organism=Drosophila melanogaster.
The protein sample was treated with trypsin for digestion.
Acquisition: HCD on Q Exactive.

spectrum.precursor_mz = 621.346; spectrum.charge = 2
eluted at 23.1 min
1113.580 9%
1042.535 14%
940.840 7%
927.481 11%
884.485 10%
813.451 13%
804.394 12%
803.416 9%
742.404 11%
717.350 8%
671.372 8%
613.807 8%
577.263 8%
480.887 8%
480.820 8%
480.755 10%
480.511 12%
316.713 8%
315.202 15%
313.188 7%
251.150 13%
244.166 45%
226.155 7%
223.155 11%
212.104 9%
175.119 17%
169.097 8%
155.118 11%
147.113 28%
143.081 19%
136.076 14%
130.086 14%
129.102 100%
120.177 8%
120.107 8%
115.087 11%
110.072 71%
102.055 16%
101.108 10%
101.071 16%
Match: KASAAAAAAVDAPK (very strong)
PTMs: none | Molecular formula: C53H92N16O18 | Bond coverage: 9 of 13 | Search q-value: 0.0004 | Organism: Drosophila melanogaster | Precursor neutral mass: 1240.677 Da | Order not shown by the fragments: S3-A4, A8-D11
What each peak is:
| m/z | ion |
|---|---|
| 147.113 | y1 |
| 244.166 | y2 |
| 315.202 | y3 |
| 671.372 | y7 |
| 742.404 | y8 |
| 813.451 | y9 |
| 884.485 | y10 |
| 1042.535 | y12 |
| 1113.580 | y13 |
| 927.481 | b11 |
| 129.102 | y1-H2O |
| 130.086 | y1-NH3 |
| 226.155 | y2-H2O |
| 101.108 | a1 |
| 313.188 | int AAAV |